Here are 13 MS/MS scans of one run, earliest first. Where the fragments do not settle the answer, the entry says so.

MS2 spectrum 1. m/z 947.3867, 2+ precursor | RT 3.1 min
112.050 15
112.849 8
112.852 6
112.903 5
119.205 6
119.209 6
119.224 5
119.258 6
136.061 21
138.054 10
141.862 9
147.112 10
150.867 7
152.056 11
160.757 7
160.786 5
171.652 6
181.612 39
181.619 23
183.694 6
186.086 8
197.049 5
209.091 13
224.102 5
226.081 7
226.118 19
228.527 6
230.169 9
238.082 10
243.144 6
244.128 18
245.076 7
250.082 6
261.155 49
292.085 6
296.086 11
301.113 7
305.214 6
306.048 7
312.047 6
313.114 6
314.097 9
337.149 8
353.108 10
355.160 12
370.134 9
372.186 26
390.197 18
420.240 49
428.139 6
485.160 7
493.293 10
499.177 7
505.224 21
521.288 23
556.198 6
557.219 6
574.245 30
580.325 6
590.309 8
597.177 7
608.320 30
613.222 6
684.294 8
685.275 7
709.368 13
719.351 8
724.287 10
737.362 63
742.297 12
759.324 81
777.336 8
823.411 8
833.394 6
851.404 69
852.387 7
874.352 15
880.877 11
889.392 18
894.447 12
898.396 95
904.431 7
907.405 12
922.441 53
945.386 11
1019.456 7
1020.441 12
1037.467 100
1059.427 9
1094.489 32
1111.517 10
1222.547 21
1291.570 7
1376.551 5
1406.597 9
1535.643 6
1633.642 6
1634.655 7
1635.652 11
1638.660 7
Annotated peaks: none
Candidate: none found

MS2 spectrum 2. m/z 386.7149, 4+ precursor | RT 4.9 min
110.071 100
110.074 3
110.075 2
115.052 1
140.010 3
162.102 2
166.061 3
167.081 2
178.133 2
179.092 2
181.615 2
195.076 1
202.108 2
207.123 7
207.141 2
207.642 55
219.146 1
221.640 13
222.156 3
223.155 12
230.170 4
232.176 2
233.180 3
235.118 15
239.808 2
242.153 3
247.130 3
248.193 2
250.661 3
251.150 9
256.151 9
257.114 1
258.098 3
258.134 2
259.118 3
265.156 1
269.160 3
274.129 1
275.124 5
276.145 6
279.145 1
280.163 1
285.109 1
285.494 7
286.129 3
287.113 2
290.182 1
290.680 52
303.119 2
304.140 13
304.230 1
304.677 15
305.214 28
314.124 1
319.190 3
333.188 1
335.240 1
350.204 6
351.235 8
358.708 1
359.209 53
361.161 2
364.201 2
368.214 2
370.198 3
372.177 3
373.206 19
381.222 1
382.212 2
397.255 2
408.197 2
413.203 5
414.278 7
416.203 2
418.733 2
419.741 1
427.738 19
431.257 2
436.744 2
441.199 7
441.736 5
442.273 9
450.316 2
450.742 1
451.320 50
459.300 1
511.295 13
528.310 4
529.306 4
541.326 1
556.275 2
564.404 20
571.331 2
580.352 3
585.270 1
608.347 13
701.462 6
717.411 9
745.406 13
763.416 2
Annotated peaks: 451.320 (y1 +K[+304.2071]), 564.404 (y2 +L), 701.462 (y3 +H), 351.235 (y3^2), 442.273 (b1 +[+304.2071]-H), 221.640 (b1^2), 511.295 (b2-H3PO4), 256.151 (b2-H3PO4^2), 608.347 (b3-H3PO4), 304.677 (b3-H3PO4^2), 745.406 (b4-H3PO4), 373.206 (b4-H3PO4^2), 441.736 (b5-H3PO4^2), 414.278 (a1), 382.212 (parent-H2O^4), 207.123 (int. PH-CO), 223.155 (int. HL-CO), 235.118 (int. PH), 247.130 (int. HH-CO), 251.150 (int. HL), 275.124 (int. HH), 372.177 (int. PHH), 110.071 (imm(H)), 305.214 (intact tag)
Candidate: [+304.2071]-HS[+79.9663]PHHLK[+304.2071], 95%

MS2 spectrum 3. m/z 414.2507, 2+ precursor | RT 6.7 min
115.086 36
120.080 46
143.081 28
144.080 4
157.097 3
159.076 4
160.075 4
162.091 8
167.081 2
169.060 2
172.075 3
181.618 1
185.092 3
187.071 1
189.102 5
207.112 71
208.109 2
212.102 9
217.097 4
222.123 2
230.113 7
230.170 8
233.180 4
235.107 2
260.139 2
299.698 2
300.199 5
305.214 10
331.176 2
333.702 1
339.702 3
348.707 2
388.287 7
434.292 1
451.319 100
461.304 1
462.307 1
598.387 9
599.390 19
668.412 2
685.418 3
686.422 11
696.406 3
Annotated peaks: none
Candidate: not identified

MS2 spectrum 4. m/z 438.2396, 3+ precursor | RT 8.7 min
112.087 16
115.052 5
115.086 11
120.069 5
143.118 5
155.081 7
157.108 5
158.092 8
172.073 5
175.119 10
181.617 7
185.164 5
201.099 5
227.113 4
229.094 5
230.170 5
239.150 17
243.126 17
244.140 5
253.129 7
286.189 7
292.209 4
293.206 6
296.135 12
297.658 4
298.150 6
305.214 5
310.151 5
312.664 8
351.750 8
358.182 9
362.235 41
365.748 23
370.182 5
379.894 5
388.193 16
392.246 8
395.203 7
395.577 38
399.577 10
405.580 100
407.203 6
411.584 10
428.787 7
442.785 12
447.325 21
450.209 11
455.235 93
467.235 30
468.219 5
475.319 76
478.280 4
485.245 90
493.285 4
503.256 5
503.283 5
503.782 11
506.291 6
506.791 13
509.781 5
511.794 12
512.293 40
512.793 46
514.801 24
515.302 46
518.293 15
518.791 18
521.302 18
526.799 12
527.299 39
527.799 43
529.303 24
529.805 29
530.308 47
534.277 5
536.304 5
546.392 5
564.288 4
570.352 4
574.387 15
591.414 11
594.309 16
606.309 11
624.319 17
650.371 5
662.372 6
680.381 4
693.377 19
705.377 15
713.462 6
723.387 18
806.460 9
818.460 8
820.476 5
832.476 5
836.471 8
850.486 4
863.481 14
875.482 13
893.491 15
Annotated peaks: 175.119 (y1 +R), 362.235 (b1 +[+304.2071]-G), 475.319 (b2 +L), 574.387 (b3 +V), 365.748 (b4^2 +R), 442.785 (b6^2 +PG), 157.108 (y1-H2O), 158.092 (y1-NH3), 244.140 (y2-H3PO4), 388.193 (y4-H3PO4), 485.245 (y5-H3PO4), 243.126 (y5-H3PO4^2), 467.235 (y8-H2O^2), 713.462 (b4-NH3), 447.325 (a2), 546.392 (a3), 405.580 (parent-H3PO4^3), 112.087 (imm(R-NH3)), 305.214 (intact tag)
Candidate: [+304.2071]-GLVRPGSS[+79.9663]R, 80% / [+304.2071]-GLVRPGS[+79.9663]SR, 5%
Positional isomers that this scan does not fully resolve.

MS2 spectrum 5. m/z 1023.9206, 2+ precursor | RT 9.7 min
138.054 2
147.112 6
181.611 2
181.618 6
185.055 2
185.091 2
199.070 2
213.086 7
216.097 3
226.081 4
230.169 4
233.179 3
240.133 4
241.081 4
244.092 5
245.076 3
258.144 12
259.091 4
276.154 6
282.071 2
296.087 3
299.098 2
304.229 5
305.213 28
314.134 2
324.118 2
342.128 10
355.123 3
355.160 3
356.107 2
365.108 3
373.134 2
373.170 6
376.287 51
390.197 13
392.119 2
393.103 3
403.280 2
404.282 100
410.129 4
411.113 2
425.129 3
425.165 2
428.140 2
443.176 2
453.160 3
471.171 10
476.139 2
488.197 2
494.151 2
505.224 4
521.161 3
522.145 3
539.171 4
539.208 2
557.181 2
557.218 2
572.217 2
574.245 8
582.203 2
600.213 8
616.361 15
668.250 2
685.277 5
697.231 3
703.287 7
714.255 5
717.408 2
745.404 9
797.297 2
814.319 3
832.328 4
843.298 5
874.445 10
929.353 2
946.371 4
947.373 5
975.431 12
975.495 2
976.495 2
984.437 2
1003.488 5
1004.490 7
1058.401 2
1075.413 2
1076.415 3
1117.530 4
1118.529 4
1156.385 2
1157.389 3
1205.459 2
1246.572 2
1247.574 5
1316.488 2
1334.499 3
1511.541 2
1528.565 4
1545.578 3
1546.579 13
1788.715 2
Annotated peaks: none
Candidate: no reliable match

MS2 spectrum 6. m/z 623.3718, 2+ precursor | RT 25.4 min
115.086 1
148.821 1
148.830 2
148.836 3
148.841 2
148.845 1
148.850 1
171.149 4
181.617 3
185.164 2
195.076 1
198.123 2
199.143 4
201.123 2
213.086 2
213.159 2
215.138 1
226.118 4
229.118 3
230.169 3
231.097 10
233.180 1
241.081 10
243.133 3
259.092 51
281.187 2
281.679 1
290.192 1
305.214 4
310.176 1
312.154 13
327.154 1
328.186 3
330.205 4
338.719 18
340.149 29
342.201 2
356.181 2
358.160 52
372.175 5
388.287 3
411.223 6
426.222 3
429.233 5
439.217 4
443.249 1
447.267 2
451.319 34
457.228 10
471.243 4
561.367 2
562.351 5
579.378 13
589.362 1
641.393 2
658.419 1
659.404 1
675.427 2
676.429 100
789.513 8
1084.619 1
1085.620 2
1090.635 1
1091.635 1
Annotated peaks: none
Candidate: not identified

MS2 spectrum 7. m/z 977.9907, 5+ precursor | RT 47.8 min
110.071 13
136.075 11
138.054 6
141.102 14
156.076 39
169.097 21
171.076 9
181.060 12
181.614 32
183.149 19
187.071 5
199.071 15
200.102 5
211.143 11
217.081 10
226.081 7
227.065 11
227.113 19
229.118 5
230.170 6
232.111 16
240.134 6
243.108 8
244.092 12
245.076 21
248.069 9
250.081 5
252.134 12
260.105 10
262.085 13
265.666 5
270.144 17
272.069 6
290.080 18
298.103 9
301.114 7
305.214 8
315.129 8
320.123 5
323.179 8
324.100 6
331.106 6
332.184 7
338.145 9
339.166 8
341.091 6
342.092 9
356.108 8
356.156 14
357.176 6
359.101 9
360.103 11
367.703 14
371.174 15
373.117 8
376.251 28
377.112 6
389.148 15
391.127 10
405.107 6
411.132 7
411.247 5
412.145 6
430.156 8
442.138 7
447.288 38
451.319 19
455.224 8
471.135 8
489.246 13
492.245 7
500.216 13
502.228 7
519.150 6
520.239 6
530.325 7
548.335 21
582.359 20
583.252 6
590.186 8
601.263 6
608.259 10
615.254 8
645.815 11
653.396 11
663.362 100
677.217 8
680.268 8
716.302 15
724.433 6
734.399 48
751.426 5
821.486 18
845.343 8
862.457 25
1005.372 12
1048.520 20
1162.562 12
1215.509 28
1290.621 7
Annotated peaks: none
Candidate: no confident match

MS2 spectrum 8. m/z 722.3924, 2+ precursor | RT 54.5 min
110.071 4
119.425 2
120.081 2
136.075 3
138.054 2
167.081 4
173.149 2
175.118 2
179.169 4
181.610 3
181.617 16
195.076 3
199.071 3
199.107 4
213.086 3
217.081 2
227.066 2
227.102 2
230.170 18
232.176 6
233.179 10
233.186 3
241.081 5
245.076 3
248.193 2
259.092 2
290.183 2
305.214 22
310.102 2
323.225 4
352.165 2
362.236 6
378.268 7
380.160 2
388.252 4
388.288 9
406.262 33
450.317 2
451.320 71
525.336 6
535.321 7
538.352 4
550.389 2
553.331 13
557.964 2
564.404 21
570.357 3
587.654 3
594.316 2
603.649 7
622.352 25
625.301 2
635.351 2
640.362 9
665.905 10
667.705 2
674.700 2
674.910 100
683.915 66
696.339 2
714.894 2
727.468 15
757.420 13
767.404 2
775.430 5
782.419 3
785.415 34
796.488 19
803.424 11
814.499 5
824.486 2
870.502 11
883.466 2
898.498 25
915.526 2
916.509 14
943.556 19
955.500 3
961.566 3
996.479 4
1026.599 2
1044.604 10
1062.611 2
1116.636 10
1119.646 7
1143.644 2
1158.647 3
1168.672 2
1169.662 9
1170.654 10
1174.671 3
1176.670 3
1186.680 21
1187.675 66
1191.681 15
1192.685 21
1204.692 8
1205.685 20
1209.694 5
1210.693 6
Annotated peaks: none
Candidate: unassigned

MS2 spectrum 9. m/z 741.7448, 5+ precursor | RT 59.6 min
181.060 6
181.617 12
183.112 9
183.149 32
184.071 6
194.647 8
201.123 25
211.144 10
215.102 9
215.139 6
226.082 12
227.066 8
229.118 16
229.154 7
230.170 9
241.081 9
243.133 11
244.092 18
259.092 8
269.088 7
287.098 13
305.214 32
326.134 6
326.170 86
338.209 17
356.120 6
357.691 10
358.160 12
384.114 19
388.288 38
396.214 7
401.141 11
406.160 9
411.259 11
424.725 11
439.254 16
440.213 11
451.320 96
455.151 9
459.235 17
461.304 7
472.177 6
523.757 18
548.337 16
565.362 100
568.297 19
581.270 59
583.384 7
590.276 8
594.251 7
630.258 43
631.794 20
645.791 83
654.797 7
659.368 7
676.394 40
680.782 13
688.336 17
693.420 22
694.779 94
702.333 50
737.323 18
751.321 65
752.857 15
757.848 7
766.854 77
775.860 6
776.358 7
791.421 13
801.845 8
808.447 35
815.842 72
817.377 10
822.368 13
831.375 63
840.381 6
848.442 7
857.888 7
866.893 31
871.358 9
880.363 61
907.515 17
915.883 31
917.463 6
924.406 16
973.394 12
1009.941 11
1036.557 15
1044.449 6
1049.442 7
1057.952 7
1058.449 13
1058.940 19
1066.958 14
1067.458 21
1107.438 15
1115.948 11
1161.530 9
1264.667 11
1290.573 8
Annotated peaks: 451.320 (y1 +K[+304.2071]), 565.362 (y2 +N), 693.420 (y3 +Q), 808.447 (y4 +D), 907.515 (y5 +V), 1036.557 (y6 +E), 1264.667 (y8 +DI), 848.442 (b4), 424.725 (b4^2), 630.258 (b7^2 +S[+79.9663]ED), 694.779 (b8^2 +E), 751.321 (b9^2 +L), 815.842 (b10^2 +E), 880.363 (b11^2 +E), 915.883 (b12^2 +A), 548.337 (y2-NH3), 676.394 (y3-NH3), 791.421 (y4-NH3), 396.214 (y4-NH3^2), 917.463 (b5-H3PO4), 459.235 (b5-H3PO4^2), 523.757 (b6-H3PO4^2), 1161.530 (b7-H3PO4), 581.270 (b7-H3PO4^2), 1290.573 (b8-H3PO4), 645.791 (b8-H3PO4^2), 702.333 (b9-H3PO4^2), 766.854 (b10-H3PO4^2), 831.375 (b11-H3PO4^2), 871.358 (b11-H2O^2), 866.893 (b12-H3PO4^2), 183.149 (int. PI-CO), 201.123 (int. ID-CO), 211.144 (int. PI), 215.102 (int. VD), 215.139 (int. EL-CO), 229.118 (int. ID), 241.081 (int. EE-H2O), 243.133 (int. EL), 244.092 (int. DQ), 259.092 (int. EE), 326.170 (int. PID), 358.160 (int. DEL), 439.254 (int. PIDI), 440.213 (int. NPID), 568.297 (int. PIDIE), 305.214 (intact tag)
Candidate: [+304.2071]-EREES[+79.9663]EDELEEANGNNPIDIEVDQNK[+304.2071] isolated at M+1, 90%

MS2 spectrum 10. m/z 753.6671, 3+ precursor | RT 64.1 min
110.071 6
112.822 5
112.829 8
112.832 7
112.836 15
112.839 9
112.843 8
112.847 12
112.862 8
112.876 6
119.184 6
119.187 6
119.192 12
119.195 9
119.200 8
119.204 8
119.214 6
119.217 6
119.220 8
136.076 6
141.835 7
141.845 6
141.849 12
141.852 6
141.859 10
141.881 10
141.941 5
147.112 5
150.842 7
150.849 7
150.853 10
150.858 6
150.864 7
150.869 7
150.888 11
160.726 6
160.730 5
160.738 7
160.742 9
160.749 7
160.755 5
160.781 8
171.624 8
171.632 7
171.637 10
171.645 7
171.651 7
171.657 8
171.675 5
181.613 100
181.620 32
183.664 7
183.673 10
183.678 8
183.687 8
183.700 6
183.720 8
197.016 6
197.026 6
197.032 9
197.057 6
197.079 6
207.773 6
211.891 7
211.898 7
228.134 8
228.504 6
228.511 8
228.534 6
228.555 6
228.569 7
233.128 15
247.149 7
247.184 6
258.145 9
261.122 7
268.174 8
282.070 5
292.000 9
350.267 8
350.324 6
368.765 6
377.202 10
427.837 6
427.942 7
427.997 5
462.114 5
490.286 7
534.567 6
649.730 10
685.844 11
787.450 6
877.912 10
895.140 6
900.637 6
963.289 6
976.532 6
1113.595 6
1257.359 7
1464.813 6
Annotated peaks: none
Candidate: no confident match

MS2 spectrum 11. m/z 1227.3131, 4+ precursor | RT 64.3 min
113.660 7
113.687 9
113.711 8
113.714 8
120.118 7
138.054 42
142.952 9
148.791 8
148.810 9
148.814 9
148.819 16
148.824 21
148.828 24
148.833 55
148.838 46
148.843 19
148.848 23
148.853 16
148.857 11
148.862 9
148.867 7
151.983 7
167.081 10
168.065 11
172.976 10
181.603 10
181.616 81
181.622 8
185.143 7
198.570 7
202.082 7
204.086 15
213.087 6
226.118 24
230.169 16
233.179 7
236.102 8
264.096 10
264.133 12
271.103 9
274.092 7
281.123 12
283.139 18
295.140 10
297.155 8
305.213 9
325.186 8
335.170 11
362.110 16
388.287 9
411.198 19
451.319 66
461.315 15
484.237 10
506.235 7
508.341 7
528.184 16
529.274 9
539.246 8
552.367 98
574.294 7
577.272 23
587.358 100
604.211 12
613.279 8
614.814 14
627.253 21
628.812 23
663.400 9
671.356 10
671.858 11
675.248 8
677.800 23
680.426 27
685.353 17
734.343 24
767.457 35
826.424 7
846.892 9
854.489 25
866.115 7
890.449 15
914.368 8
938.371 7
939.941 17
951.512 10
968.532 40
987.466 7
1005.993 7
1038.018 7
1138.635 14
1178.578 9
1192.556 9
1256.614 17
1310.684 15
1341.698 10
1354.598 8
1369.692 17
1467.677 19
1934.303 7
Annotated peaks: none
Candidate: none found

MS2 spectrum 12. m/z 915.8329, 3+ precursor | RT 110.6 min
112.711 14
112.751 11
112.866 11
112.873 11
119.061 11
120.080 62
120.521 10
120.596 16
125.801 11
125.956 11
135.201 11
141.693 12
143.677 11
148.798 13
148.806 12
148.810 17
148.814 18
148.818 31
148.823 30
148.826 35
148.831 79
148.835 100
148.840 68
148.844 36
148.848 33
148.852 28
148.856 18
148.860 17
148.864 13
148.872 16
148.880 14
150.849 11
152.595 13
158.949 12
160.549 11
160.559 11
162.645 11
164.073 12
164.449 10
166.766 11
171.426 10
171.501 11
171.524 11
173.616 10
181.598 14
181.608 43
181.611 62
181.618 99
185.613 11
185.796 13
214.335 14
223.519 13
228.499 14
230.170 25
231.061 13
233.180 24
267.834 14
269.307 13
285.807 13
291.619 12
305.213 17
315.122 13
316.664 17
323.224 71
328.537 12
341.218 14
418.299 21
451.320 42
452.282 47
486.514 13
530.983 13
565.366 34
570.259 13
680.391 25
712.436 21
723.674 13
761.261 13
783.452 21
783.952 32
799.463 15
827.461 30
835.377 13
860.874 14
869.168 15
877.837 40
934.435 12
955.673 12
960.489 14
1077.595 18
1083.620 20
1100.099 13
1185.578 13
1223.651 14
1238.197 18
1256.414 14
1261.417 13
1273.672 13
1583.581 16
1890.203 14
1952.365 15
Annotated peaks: none
Candidate: not identified

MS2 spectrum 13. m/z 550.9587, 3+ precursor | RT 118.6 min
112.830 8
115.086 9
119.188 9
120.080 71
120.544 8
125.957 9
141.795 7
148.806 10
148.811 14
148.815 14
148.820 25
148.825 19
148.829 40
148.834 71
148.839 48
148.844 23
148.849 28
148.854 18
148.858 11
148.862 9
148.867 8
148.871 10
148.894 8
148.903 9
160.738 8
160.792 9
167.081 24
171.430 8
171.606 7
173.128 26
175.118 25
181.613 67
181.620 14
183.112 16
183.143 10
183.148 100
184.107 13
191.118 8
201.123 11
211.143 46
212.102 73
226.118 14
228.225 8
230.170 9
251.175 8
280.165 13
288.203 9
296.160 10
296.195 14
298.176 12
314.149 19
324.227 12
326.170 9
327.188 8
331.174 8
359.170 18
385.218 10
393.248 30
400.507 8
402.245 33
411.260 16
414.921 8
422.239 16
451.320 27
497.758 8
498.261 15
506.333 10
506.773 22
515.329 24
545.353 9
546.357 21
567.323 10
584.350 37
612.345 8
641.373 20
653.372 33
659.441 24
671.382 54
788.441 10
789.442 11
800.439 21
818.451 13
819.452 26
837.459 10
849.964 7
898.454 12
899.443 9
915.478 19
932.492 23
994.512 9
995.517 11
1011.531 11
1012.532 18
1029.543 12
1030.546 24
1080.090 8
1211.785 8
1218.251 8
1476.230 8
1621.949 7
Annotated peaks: none
Candidate: none found

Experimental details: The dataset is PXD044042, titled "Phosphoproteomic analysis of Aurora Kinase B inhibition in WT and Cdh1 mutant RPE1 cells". Material from Homo sapiens was analysed. Sample details: strain: RPE1; material: cells; tmt mix: wild type and Cdh1 mutant, barasertib and untreated. Proteins were digested with trypsin. Note that the data were acquired on Orbitrap Eclipse with HCD fragmentation.